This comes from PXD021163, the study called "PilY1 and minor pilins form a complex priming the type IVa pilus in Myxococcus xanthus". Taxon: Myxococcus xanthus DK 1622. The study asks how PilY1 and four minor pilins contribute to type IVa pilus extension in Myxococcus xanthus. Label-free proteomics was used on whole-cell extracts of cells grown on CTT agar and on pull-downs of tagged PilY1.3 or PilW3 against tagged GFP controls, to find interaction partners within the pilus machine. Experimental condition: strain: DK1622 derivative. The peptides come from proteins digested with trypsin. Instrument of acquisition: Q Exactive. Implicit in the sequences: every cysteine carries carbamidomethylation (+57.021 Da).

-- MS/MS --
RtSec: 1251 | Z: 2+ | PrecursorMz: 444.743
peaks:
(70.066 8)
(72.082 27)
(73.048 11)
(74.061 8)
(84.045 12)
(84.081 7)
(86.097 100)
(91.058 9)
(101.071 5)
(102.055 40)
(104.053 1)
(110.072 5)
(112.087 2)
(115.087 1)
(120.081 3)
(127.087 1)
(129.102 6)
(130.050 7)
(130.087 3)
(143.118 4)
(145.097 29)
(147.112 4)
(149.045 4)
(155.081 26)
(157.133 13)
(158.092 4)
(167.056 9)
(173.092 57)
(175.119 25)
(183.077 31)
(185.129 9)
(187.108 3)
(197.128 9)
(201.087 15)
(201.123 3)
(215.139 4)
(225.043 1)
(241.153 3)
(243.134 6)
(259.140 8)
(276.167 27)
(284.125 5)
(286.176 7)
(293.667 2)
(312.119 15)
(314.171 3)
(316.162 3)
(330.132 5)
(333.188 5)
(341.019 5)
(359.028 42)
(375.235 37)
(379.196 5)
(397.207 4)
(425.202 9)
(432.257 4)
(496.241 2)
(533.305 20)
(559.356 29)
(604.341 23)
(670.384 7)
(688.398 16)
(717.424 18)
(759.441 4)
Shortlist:
* EAELAVTR | confident
Modifications: none | Formula: C37H65N11O14 | Explained intensity: 63% | Order not shown by the fragments: L4-A5
Explained peaks: 175.119 y1 | 276.167 y2 | 375.235 y3 | 559.356 y5 | 688.398 y6 | 759.441 y7 | 201.087 b2 | 330.132 b3 | 158.092 y1-NH3 | 259.140 y2-NH3 | 670.384 y6-H2O | 183.077 b2-H2O | 312.119 b3-H2O | 425.202 b4-H2O | 496.241 b5-H2O | 102.055 a1 | 173.092 a2 | 157.133 LA-CO internal | 185.129 LA internal | 201.123 VT internal | 215.139 EL-CO internal | 243.134 EL internal | 314.171 AEL internal | 72.082 imm(V) | 74.061 imm(T) | 84.045 imm(E-H2O) | 86.097 imm(L/I) | 112.087 imm(R-NH3)
Probable co-eluting peptide: TALATVSAR, charge 2, m/z 445.26; its peaks: 286.176 b3 | 333.188 y3 | 432.257 y4 | 533.305 y5 | 604.341 y6 | 717.424 y7